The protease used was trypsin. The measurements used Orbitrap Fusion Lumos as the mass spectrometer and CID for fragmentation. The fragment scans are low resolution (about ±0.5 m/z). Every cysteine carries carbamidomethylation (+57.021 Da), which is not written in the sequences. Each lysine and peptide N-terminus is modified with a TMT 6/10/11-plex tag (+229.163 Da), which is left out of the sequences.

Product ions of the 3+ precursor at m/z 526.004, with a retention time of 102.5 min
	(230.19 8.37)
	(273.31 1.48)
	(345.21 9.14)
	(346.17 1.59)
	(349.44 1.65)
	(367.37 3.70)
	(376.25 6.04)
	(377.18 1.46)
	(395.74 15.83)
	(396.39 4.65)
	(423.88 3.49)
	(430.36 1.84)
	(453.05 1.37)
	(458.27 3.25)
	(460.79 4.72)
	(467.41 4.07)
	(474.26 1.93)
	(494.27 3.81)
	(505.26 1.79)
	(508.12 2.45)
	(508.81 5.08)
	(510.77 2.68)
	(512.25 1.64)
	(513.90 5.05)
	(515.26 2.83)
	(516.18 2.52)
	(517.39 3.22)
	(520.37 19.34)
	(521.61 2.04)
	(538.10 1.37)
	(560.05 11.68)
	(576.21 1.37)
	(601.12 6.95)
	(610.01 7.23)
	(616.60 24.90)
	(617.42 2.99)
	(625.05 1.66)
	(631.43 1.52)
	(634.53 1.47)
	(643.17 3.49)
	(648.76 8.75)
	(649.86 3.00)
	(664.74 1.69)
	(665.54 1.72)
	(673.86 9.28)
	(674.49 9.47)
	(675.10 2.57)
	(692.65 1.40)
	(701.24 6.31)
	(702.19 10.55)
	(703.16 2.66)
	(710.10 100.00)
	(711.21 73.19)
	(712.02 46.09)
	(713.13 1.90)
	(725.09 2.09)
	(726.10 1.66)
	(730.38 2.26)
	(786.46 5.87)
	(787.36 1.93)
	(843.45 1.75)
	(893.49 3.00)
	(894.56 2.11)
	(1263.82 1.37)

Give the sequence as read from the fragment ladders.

From precursor m/z 526.004 and charge 3+, the neutral mass comes to 1574.990 Da.

In the b series, reading runs from the N-terminus and begins at a proton (1.007):
b1 345.21: +344.20 = D with the terminal +229.16
b2 458.27: +113.06 = L/I
b3 515.26: +56.99 = G
b4 643.17: +127.91 = Q
b5 730.38: +87.21 = S
b6 843.45: +113.07 = L/I
Subtract the last b ion from the whole peptide (MH+, less water): 714.54 = a mass that would fit K(+229.16) + K(+229.16)

That gives DLGQSL{714.54}; these steps do not settle the rest. I and L are not distinguished.

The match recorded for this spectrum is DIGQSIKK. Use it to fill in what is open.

The gap of 714.54 is K(tmt)K(tmt), calculated 714.516.
Peptide mass: 1574.996 Da (calculated).

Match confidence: confident
Labelled peaks: 616.60 = y7++, 520.37 = parent-H2O+++, 560.05 = y6++, 345.21 = b1, 601.12 = b7++, 376.25 = y1, 467.41 = y4++, 367.37 = y2++, 423.88 = y3++, 643.17 = b4, 458.27 = b2, 515.26 = b3, 730.38 = b5, 843.45 = b6, 377.18 = y1 isotope